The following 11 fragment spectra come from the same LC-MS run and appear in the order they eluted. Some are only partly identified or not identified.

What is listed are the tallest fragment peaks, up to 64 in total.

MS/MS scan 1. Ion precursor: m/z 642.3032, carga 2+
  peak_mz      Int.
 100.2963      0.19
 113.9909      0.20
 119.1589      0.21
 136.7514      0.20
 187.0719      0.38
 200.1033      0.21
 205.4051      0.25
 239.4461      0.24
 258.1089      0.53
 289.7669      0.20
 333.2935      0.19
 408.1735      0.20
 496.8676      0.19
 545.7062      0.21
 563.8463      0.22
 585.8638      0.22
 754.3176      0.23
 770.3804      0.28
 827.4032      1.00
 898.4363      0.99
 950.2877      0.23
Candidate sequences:
#1 GEAGAAGP[Oxidation]SGP[Oxidation]AGPR (10%)
#2 GEAGAAGP[Oxidation]SGPAGP[Oxidation]R (10%)
#3 GEAGAAGPSGP[Oxidation]AGP[Oxidation]R (10%)
Observed mass: 1282.592 Da
Ions assigned, assuming the first: 770.3804 y_8, 827.4032 y_9 +G, 898.4363 y_10 +A, 187.0719 b_2 +GE, 258.1089 b_3 +A, 200.1033 internal AGA

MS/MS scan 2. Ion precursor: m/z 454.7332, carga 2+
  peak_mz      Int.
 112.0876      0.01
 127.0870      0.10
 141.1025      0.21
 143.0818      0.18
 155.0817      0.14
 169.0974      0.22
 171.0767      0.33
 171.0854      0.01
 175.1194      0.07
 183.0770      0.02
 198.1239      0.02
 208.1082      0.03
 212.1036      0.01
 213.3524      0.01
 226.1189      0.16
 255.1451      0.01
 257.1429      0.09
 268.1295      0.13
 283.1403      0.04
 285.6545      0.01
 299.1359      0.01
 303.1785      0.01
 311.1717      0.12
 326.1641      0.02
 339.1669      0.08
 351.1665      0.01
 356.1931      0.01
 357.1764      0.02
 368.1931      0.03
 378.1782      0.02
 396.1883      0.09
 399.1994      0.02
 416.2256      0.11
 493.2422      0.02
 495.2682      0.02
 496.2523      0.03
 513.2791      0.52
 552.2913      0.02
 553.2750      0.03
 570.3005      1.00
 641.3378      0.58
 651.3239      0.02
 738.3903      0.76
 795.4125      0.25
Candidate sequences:
#1 PGPSGPPGSR (99%)
Mods: none; Cleavages seen: 5 of 9; Taxon: Mus musculus; Observed mass: 907.452 Da; Peptide ends: one end was not made by the enzyme; Order not fixed by the main ion series: P1-G2, P3-S4, P7-S9
Ions assigned: 175.1194 y_1 +R, 416.2256 y_4 +PGS, 513.2791 y_5 +P, 257.1429 y_5^2, 570.3005 y_6 +G, 285.6545 y_6^2, 155.0817 b_2 +PG, 339.1669 b_4 +PS, 396.1883 b_5 +G, 493.2422 b_6 +P, 399.1994 y_4-17, 495.2682 y_5-18, 496.2523 y_5-17, 552.2913 y_6-18, 553.2750 y_6-17, 378.1782 b_5-18, 127.0870 a_2, 311.1717 a_4, 368.1931 a_5, 299.1359 internal GPSG, 112.0876 immonium R-17

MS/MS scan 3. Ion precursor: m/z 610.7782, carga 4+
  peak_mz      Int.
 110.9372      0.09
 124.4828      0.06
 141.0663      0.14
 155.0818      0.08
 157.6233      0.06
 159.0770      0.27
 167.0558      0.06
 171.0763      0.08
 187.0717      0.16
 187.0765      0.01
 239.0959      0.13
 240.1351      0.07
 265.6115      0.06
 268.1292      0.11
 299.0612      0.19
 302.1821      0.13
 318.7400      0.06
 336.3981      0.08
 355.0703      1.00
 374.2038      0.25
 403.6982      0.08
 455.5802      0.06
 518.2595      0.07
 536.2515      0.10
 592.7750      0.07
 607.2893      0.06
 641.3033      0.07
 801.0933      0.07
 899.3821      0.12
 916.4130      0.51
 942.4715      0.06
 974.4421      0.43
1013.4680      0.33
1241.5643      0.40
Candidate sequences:
#1 GEP[Oxidation]GPQGHAGAQGPP[Oxidation]GPP[Oxidation]GNNGSP[Oxidation]GGK (30%)
Observed mass: 2439.084 Da
Ions assigned: 374.2038 y_4, 518.2595 y_6 +GS, 916.4130 y_10, 1013.4680 y_11 +P, 187.0717 b_2 +GE, 899.3821 y_10-17, 159.0770 a_2, 268.1292 internal P[Oxidation]GP

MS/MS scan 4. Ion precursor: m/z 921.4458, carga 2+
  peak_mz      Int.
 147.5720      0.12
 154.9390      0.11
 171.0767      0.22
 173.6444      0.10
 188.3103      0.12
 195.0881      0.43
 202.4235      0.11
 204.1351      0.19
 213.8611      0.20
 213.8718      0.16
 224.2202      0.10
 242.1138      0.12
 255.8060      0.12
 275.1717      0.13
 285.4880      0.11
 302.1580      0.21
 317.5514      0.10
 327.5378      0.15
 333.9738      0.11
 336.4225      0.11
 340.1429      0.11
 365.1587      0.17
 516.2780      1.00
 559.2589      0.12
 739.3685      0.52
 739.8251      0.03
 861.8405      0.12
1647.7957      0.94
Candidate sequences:
#1 GHP[Oxidation]GPP[Oxidation]GPP[Oxidation]GEQGLP[Oxidation]GAAGK (30%)
Observed mass: 1840.877 Da
Ions assigned: 204.1351 y_2 +GK, 275.1717 y_3 +A, 516.2780 y_6 +P[Oxidation]GA, 739.3685 y_16^2, 1647.7957 y_18 +P[Oxidation]G, 195.0881 b_2 +GH, 365.1587 b_4 +P[Oxidation]G, 171.0767 internal P[Oxidation]G, 242.1138 internal P[Oxidation]GA

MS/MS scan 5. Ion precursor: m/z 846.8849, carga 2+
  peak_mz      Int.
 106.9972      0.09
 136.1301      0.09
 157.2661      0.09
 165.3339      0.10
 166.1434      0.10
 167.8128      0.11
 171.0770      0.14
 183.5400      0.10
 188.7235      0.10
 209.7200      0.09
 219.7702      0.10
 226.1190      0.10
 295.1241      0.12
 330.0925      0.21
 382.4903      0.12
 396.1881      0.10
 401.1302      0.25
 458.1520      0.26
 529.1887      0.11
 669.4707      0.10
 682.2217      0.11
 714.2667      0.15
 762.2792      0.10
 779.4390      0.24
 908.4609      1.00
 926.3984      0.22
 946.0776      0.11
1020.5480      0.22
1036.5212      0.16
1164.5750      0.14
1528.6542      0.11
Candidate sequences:
#1 [Formyl]-DGEAGAQGAPGPAGPAGER (40%)
Observed mass: 1691.755 Da
Ions assigned: 908.4609 y_10, 1036.5212 y_12 +GA, 1164.5750 y_13 +Q, 330.0925 b_3 +[Formyl]-DGE, 401.1302 b_4 +A, 458.1520 b_5 +G, 529.1887 b_6 +A, 714.2667 b_8 +QG, 226.1190 internal GAP

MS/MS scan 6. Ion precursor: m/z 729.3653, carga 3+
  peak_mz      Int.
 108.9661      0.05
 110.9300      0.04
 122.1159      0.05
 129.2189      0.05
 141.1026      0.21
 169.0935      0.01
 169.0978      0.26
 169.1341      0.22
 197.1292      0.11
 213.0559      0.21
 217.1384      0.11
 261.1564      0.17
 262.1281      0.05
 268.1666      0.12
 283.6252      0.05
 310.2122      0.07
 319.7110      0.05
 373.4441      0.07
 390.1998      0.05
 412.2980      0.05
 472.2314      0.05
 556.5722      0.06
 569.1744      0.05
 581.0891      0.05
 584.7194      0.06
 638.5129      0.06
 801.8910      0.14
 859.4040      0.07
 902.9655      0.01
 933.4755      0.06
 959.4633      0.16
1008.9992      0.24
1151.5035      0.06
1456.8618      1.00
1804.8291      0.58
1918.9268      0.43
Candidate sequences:
#1 APVTKVHGGAGSAQRM[Oxidation]PLC[Methylthio]DK at M+1 (35%)
#2 APVTKVHGGAGSAQRMP[Oxidation]LC[Methylthio]DK at M+1 (25%)
Observed mass: 2185.074 Da (M+1 peak)
Ions assigned, assuming the first: 959.4633 y_18^2, 1008.9992 y_19^2 +V, 169.0978 b_2 +AP, 268.1666 b_3 +V, 141.1026 a_2

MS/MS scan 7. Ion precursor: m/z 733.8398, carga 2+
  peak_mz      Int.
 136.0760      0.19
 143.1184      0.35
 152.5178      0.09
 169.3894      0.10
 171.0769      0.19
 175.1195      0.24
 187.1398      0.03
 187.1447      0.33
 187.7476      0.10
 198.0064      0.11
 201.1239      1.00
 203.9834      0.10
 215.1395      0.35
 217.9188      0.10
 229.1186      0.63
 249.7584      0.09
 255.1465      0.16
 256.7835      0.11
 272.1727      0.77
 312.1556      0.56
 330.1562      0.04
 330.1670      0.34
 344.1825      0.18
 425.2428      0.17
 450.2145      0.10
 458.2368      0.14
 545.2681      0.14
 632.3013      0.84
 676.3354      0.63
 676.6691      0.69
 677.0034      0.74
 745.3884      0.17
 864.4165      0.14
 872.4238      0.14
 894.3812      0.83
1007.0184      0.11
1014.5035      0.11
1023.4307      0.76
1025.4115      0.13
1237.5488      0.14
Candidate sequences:
#1 DITLEC[Methylthio]ISSGEPR at M+1 (99%)
Mods: methylthio (MMTS) blocking on C6; Cleavages seen: 10 of 12; Taxon: Mus musculus; Observed mass: 1465.665 Da (M+1 peak); Order not fixed by the main ion series: D1-I2, G10-E11
Ions assigned: 175.1195 y_1 +R, 272.1727 y_2 +P, 458.2368 y_4 +GE, 545.2681 y_5 +S, 632.3013 y_6 +S, 745.3884 y_7 +I, 894.3812 y_8 +C[Methylthio], 1023.4307 y_9 +E, 1237.5488 y_11 +TL, 229.1186 b_2 +DI, 330.1670 b_3 +T, 255.1465 y_2-17, 312.1556 b_3-18, 425.2428 b_4-18, 201.1239 a_2, 187.1447 internal IT-28, 215.1395 internal IT, 344.1825 internal TLE

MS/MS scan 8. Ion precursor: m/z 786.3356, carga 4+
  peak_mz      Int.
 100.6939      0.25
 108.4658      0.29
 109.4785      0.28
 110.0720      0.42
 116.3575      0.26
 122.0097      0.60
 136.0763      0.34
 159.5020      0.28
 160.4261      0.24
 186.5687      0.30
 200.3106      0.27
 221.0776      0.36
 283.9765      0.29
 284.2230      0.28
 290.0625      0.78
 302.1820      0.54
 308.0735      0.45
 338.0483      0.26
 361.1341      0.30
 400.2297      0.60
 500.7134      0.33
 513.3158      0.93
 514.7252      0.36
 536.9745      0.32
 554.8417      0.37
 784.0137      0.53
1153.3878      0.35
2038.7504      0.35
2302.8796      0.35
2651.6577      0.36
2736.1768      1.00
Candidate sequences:
#1 GTC[Methylthio]VAAEDQRPINYC[Methylthio]ETGLHNC[Methylthio]DIPQR at M+1 (55%)
Observed mass: 3141.313 Da (M+1 peak)
Ions assigned: 400.2297 y_3 +PQR, 513.3158 y_4 +I, 514.7252 y_8^2, 308.0735 b_3 +GTC[Methylthio], 290.0625 b_3-18, 110.0720 immonium H, 136.0763 immonium Y

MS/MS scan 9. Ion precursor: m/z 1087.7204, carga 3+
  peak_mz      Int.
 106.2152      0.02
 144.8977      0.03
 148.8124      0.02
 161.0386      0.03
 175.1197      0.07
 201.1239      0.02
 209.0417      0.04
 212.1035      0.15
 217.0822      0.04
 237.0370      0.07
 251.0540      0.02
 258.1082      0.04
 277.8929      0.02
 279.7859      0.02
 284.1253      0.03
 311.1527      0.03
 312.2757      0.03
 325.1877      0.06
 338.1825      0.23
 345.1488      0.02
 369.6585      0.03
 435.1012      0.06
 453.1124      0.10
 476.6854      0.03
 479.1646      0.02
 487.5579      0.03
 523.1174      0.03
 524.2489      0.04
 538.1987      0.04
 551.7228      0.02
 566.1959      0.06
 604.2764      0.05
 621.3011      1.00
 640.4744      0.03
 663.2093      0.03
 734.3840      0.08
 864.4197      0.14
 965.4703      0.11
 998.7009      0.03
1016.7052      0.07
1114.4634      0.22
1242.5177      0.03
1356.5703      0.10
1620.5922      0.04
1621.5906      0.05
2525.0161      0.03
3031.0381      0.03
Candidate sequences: no peptide assigned
Observed mass: 3260.139 Da

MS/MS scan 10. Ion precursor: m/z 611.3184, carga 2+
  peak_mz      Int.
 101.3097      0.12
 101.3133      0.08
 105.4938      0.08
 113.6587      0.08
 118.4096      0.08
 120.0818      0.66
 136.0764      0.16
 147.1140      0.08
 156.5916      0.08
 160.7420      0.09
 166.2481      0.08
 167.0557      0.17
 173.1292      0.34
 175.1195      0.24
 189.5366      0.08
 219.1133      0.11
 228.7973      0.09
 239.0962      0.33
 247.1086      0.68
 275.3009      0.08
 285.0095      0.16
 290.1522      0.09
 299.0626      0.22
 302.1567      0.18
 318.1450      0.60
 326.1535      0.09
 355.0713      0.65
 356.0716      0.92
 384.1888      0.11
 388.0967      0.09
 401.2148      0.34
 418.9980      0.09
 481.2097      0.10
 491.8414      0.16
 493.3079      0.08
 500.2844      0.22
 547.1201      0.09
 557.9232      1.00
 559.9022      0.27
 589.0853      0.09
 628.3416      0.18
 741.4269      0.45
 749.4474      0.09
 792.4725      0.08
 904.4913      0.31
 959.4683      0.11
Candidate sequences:
#1 [Formyl]-AFAYLQVPER (85%)
Mods: formylation on the N-terminus; Cleavages seen: 7 of 9; Taxon: Mus musculus; Observed mass: 1220.622 Da; Order not fixed by the main ion series: A1-F2, P8-E9
Ions assigned: 175.1195 y_1 +R, 401.2148 y_3 +PE, 500.2844 y_4 +V, 628.3416 y_5 +Q, 741.4269 y_6 +L, 904.4913 y_7 +Y, 247.1086 b_2 +[Formyl]-AF, 318.1450 b_3 +A, 481.2097 b_4 +Y, 384.1888 y_3-17, 219.1133 a_2, 290.1522 a_3, 120.0818 immonium F, 136.0764 immonium Y

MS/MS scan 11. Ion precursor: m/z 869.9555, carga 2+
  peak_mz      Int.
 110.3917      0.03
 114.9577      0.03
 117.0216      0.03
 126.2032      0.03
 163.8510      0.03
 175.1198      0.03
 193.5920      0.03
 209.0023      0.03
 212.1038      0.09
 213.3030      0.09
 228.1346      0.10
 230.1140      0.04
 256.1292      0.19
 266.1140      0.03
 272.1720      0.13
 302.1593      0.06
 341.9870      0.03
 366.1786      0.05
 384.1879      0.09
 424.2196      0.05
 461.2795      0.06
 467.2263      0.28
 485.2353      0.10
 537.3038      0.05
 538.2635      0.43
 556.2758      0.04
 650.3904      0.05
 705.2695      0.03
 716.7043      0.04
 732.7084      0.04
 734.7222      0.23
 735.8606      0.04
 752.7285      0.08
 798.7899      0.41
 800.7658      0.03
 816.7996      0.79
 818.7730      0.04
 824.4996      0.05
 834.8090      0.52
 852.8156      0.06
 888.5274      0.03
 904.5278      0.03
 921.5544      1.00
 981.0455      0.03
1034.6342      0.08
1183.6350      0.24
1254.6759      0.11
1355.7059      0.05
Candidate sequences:
#1 [Formyl]-NIQTAC[Methylthio]LPPAGTILPR (85%)
Mods: formylation on the N-terminus and methylthio (MMTS) blocking on C6; Cleavages seen: 9 of 15; Taxon: Mus musculus; Observed mass: 1737.896 Da; Order not fixed by the main ion series: N1-I2, P9-L14
Ions assigned: 175.1198 y_1 +R, 272.1720 y_2 +P, 824.4996 y_8, 921.5544 y_9 +P, 461.2795 y_9^2, 1034.6342 y_10 +L, 1183.6350 y_11 +C[Methylthio], 1254.6759 y_12 +A, 1355.7059 y_13 +T, 256.1292 b_2 +[Formyl]-NI, 384.1879 b_3 +Q, 485.2353 b_4 +T, 556.2758 b_5 +A, 705.2695 b_6 +C[Methylthio], 904.5278 y_9-17, 366.1786 b_3-18, 467.2263 b_4-18, 538.2635 b_5-18, 228.1346 a_2, 212.1038 internal QT-18, 230.1140 internal QT, 424.2196 internal PPAGT, 537.3038 internal PPAGTI

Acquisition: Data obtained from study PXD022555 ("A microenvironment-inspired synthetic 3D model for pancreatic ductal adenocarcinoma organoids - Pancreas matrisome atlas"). Species: Mus musculus. Atlas of the normal mouse pancreas matrisome, built to inform a synthetic 3D matrix for pancreatic ductal adenocarcinoma organoids. Extracellular matrix proteins from normal pancreata of 10 C57BL/6 mice were profiled by label-free LC-MS/MS. ECM proteins solubilised in urea/SDS, reduced (TCEP), alkylated (MMTS), deglycosylated (PNGaseF), S-Trap trypsin digestion, C18 desalting; nano-LC C18 70 min gradient, Q Exactive HF-X data-dependent MS2, label-free quantification, repeated injections. Conditions of this sample: strain: C57BL/6; material: pancreas; health: normal; extract: extracellular matrix proteins. The enzyme used for digestion was trypsin. The instrument in this experiment was Q Exactive HF-X.